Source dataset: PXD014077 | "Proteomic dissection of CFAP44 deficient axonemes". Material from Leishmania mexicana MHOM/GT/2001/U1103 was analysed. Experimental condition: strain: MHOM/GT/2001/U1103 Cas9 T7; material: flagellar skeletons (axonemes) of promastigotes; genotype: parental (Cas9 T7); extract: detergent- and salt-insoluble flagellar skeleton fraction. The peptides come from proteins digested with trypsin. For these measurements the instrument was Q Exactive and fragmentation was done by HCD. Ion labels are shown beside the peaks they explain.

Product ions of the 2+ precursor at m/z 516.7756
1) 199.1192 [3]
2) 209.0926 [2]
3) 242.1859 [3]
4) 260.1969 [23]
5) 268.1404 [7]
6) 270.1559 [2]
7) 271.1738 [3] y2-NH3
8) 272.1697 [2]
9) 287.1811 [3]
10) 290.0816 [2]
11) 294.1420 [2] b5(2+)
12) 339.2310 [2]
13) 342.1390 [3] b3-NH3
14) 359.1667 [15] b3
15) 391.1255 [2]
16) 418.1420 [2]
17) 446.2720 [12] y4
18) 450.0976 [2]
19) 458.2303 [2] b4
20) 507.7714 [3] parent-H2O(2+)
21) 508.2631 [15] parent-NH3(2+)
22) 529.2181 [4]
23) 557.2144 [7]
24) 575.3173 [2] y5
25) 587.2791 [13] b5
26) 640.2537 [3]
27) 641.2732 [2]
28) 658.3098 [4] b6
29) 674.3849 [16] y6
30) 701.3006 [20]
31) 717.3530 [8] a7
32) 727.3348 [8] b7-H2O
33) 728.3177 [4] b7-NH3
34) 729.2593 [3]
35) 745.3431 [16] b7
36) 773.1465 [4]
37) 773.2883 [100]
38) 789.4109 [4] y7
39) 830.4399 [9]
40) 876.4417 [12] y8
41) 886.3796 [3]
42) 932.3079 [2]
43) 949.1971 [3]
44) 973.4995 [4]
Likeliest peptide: RSDVEASIR
Assignment confidence: 99%
Modified residues: none | Molecular formula: C41H73N15O16 | Theoretical neutral mass: 1031.5360 Da | Explained intensity: 39% | Bond coverage: 7 of 8 | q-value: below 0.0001 | Organism: Leishmania mexicana | Observed mass: 1031.537 Da | Stretches of unproven order: I8-R9